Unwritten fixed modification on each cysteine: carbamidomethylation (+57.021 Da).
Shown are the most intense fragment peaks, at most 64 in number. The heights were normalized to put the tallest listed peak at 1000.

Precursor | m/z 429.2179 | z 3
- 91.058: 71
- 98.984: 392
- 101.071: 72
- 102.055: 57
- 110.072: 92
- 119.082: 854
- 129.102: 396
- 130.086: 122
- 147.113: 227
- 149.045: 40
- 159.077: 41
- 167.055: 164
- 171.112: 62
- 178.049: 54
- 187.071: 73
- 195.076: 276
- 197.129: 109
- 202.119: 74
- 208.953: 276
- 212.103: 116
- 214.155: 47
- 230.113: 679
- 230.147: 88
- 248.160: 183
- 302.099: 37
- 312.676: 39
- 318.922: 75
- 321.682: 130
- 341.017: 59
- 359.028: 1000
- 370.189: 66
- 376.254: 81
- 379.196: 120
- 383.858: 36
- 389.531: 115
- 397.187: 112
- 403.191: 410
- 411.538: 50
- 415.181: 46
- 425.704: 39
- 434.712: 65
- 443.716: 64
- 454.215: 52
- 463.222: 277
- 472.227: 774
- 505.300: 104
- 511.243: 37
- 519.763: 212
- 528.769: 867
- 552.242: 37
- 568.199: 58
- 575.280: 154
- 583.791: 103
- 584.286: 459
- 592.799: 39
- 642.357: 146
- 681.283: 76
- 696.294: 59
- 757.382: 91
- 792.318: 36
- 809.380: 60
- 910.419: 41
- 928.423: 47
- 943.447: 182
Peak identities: 147.11 y(1) | 248.16 y(2) | 376.25 y(3) | 505.30 y(4) | 642.36 y(5) | 321.68 y(5)(2+) | 757.38 y(6) | 379.20 y(6)(2+) | 443.72 y(7)(2+) | 943.45 y(8) | 472.23 y(8)(2+) | 528.77 y(9)(2+) | 592.80 y(10)(2+) | 230.11 b(2) | 129.10 y(1)-18 | 130.09 y(1)-17 | 230.15 y(2)-18 | 312.68 y(5)-18(2+) | 370.19 y(6)-18(2+) | 434.71 y(7)-18(2+) | 463.22 y(8)-18(2+) | 519.76 y(9)-18(2+) | 583.79 y(10)-18(2+) | 584.29 y(10)-17(2+) | 212.10 b(2)-18 | 202.12 a(2) | 159.08 int. GE-28 | 171.11 int. LG | 187.07 int. GE | 302.10 int. GED | 415.18 int. LGED | 101.07 imm(Q) | 102.06 imm(E) | 110.07 imm(H)
Candidate: TQLGEDHEKTK [0.99]
Modified residues: none
Mass error: +0.7 ppm
Bonds covered: 10 of 10
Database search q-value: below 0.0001
Precursor neutral mass: 1284.632 Da
Residues the ladder does not order: none

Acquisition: Species in the dataset: Homo sapiens and Mus musculus. Protease used: trypsin. Run on Q Exactive.